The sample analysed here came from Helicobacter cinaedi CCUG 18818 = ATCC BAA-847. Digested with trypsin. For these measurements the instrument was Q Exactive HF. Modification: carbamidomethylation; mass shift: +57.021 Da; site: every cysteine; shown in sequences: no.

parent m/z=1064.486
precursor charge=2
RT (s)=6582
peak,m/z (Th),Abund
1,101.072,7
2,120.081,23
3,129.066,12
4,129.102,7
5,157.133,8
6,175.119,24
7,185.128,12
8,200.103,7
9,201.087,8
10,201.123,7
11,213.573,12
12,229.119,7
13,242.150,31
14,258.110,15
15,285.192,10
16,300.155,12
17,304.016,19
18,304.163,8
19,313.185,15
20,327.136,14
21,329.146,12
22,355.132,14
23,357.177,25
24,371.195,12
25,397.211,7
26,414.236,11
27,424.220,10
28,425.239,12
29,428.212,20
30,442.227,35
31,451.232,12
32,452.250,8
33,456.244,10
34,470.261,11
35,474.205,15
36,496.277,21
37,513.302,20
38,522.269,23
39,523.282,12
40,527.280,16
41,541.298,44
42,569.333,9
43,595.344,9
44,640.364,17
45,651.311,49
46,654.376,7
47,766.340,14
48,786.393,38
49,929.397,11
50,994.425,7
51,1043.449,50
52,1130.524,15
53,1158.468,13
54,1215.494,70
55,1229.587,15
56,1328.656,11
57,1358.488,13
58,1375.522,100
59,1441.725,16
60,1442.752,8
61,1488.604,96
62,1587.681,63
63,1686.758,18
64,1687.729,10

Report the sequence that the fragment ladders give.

The precursor at m/z 1064.486 with charge 2+ has a neutral mass of 2126.957 Da.

From a start of water plus a proton (19.018), the y ions read from the C-terminal end:
y1 175.119: +156.101 = R
y2 304.163: +129.044 = E
y3 451.232: +147.069 = F
y4 522.269: +71.037 = A
y5 651.311: +129.042 = E
y6 766.340: +115.029 = D
y7 929.397: +163.057 = Y
y8 1043.449: +114.052 = N
y9 1158.468: +115.019 = D
y10 1215.494: +57.026 = G
y11 1375.522: +160.028 = C(+57.02)
y12 1488.604: +113.082 = L/I
y13 1587.681: +99.077 = V
y14 1686.758: +99.077 = V
Whole peptide (MH+) minus the last y ion: 441.21 = an unread stretch

From the N-terminus, the b series, with one proton (1.007) as its origin:
b2 185.128: +184.121 = a gap, perhaps A + L/I
b3 242.150: +57.022 = G
b4 313.185: +71.035 = A
b5 442.227: +129.042 = E
b6 541.298: +99.071 = V
b7 640.364: +99.066 = V

What the steps support is {184.121}GAEVVLCGDNYDEAFER; they leave the rest open. Mass does not tell L from I, so L stands for either.

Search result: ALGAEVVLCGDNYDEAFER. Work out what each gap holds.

184.121: AL, 184.121 by calculation
Total: 2126.958 Da calculated, 2126.957 Da from the precursor.

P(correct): 99%
Marked peaks: 175.119 y_1, 304.163 y_2, 451.232 y_3, 522.269 y_4, 651.311 y_5, 766.340 y_6, 929.397 y_7, 1043.449 y_8, 1158.468 y_9, 1215.494 y_10, 1375.522 y_11, 1488.604 y_12, 1587.681 y_13, 1686.758 y_14, 185.128 b_2, 242.150 b_3, 313.185 b_4, 442.227 b_5, 541.298 b_6, 640.364 b_7, 1358.488 y_11-NH3, 424.220 b_5-H2O, 523.282 b_6-H2O, 157.133 a_2, 285.192 a_4, 414.236 a_5, 513.302 a_6, 101.072 int. GA-CO, 129.066 int. GA, 201.087 int. AE, 201.123 int. EV-CO, 229.119 int. EV, 258.110 int. GAE, 300.155 int. AEV, 357.177 int. GAEV, 371.195 int. LGAE, 120.081 immonium F